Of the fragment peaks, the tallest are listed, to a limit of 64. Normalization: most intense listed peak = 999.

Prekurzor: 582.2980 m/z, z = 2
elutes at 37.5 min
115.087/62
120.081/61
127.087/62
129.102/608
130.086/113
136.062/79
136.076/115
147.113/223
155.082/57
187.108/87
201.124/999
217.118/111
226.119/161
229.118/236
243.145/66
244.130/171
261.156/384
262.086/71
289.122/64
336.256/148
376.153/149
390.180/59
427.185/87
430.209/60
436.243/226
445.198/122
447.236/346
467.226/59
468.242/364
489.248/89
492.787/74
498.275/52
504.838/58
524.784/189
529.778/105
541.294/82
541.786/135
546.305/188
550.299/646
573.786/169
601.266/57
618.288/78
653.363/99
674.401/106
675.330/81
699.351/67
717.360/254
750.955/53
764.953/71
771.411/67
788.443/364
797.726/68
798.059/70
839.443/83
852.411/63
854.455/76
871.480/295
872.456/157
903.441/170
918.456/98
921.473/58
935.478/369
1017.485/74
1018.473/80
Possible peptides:
- DIM(+15.99)NKVWNK (confidence 0.99)
Modifications: oxidation on M3
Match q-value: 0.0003
Source protein: Intermembrane lipid transfer protein VPS13B (VPS13B, Q7Z7G8)
Residues: 1231-1239
Species: Homo sapiens
Measured neutral mass: 1162.581 Da
Order taken from the database: none
Interpreted peaks: 201.124 [a2]; 550.299 [precursor-CH4SO 2+]; 129.102 [y1-H2O]; 261.156 [y2]; 935.478 [y7]; 788.443 [y6]; 468.242 [y7 2+]; 447.236 [y3]; 871.480 [y7-CH4SO]; 717.360 [b6]; 229.118 [b2]; 436.243 [y7-CH4SO 2+]; 147.113 [y1]; 524.784 [y8 2+]; 546.305 [y4]; 244.130 [y2-NH3]; 903.441 [b7]; 573.786 [precursor-NH3 2+]; 376.153 [b3]; 130.086 [y1-NH3]; 674.401 [y5]; 653.363 [b6-CH4SO]; 918.456 [y7-NH3]; 489.248 [int. M(+15.99)NKV]; 839.443 [b7-CH4SO]; 618.288 [b5]; 492.787 [y8-CH4SO 2+]; 1017.485 [b8]; 262.086 [int. M(+15.99)N]; 771.411 [y6-NH3]; 699.351 [b6-H2O]; 243.145 [y2-H2O]; 430.209 [y3-NH3]; 390.180 [int. M(+15.99)NK]; 601.266 [b5-NH3]

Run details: The sample was obtained from Homo sapiens. HLA-I immunoprecipitation from isolated hepatocytes; peptides eluted with 0.15% TFA, 10 kDa filtered, C18/HLB desalted; nanoLC (50 cm C18, 2 h gradient) on Orbitrap Fusion Lumos, positive mode, DDA with HCD fragmentation. The sample: extract: HLA-I bound peptides (immunoprecipitation). Digestion enzyme: none used. The mass spectrometer used was Orbitrap Fusion Lumos, with HCD as the fragmentation method.